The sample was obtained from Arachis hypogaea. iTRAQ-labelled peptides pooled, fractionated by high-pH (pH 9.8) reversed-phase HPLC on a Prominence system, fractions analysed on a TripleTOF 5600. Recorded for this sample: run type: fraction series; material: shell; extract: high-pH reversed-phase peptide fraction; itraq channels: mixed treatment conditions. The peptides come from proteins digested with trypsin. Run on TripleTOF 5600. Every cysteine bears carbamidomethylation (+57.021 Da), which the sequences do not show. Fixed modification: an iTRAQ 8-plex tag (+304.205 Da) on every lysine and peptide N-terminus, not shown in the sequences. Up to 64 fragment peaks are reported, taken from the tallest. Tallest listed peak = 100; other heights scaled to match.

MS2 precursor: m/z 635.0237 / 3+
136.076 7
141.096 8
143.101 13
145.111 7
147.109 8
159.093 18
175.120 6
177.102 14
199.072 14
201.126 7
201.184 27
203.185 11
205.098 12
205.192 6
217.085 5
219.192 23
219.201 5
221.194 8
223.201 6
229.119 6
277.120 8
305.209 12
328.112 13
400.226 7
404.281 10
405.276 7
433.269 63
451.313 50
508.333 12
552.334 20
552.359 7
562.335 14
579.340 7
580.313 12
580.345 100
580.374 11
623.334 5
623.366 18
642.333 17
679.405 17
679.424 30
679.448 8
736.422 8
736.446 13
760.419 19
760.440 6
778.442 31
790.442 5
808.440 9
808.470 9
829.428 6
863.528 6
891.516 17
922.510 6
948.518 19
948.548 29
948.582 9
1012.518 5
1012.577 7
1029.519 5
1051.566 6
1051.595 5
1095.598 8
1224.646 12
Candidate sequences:
  QFPTIGFEVEK - 99%
Mods: only the fixed ones
Matched intensity: 52%
Cleavages seen: 8 of 10
Residues whose order the peaks leave open: P3-T4, V9-E10
Annotation: internal-GF-CO (177.102); internal-GF (205.098); internal-EV (229.119); cleaved tag (305.209); a1 (405.276); b1 (433.269); y1 (451.313); a2 (552.334); b2-H2O (562.335); b2 (580.345); y3 (679.424); b4-H2O (760.419); b4 (778.442); y4-H2O (790.442); y4 (808.470); a5 (863.528); b5 (891.516); b6 (948.548); y6 (1012.577); b7 (1095.598); b8 (1224.646)